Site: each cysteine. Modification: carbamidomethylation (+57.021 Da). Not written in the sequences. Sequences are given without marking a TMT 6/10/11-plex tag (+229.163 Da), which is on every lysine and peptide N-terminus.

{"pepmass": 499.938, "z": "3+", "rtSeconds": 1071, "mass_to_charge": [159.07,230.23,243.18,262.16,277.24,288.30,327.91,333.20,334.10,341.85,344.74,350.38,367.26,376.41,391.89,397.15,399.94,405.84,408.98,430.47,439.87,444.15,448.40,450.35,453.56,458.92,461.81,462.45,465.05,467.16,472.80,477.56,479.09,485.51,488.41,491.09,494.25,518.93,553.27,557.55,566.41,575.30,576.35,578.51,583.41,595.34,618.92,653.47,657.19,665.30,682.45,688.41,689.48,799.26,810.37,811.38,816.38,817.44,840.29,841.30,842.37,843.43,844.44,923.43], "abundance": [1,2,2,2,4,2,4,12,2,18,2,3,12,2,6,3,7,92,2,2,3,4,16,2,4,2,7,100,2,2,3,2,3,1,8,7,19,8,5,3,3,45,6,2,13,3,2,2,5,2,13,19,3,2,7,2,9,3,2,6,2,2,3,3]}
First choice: HWEQLLEASR (confidence 99%)
Theoretical neutral mass: 1496.7939 Da | Bonds covered: 8 of 9 | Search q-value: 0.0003 | Observed mass: 1496.792 Da | Order taken from the database: S9-R10
Assigned peaks: 159.07 (imm W) | 262.16 (y2+) | 277.24 (b2++) | 333.20 (y3+) | 341.85 (b3++) | 367.26 (b1+) | 405.84 (b4++) | 462.45 (b5++) | 494.25 (prec-H2O+++) | 518.93 (b6++) | 553.27 (b2+) | 566.41 (y9++) | 575.30 (y5+) | 576.35 (y5+ isotope) | 583.41 (b7++) | 618.92 (b8++) | 682.45 (b3+) | 688.41 (y6+) | 689.48 (y6+ isotope) | 810.37 (b4+) | 811.38 (b4+ isotope) | 816.38 (y7+) | 817.44 (y7+ isotope) | 923.43 (b5+)

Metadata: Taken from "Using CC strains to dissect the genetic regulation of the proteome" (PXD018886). Sample from Mus musculus. The protease used was trypsin. Instrument and fragmentation method: Orbitrap Fusion Lumos, CID. Fragments were measured at unit resolution, so match them within 0.5 m/z.